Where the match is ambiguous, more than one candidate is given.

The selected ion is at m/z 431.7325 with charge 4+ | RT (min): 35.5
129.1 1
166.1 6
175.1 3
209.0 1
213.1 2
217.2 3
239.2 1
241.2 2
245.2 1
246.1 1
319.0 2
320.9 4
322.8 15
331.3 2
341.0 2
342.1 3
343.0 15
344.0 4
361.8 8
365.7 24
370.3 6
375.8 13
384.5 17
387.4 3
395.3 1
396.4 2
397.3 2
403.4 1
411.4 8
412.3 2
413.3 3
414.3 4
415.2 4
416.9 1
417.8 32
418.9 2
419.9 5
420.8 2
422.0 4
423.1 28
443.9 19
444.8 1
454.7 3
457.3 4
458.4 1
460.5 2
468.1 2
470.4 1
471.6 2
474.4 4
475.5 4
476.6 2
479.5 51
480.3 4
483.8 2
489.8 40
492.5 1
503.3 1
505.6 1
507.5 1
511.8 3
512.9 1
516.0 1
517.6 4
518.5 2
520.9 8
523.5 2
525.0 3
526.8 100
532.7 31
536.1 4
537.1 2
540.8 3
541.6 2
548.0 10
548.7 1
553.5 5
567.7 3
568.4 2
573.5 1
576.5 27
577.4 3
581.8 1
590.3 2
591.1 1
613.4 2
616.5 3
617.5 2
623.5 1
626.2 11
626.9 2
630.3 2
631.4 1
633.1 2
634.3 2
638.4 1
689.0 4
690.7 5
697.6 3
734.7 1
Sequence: KESEVGHAIEAIERR
Confidence in the match: 0.99
Mods: none; Formula: C72H122N24O25; Monoisotopic mass: 1722.9013 Da; Share of listed intensity explained: 41%; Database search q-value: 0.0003; Precursor neutral mass: 1722.901 Da
Ions assigned:
mz,ion
175.1,y1
322.8,y5^2
365.7,y9^3
417.8,y11^3
443.9,y7^2
479.5,y8^2
489.8,y13^3
532.7,y14^3
548.0,y9^2
576.5,y10^2 or b11^2
626.2,y11^2
630.3,b6

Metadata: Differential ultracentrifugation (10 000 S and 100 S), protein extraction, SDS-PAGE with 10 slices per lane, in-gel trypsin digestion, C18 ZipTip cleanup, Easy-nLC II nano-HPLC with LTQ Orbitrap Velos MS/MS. Sample details: run type: fraction series; organism: Methanosaeta and Candidatus Velamenicoccus archaeovorus (enrichment culture); material: cells; medium: methanogenic medium with limonene as carbon source; fraction: gel slice 10. Digest: trypsin. Fragmentation was carried out by CID, with LTQ Orbitrap Velos as the instrument. The fragment scans are low resolution (about ±0.5 m/z).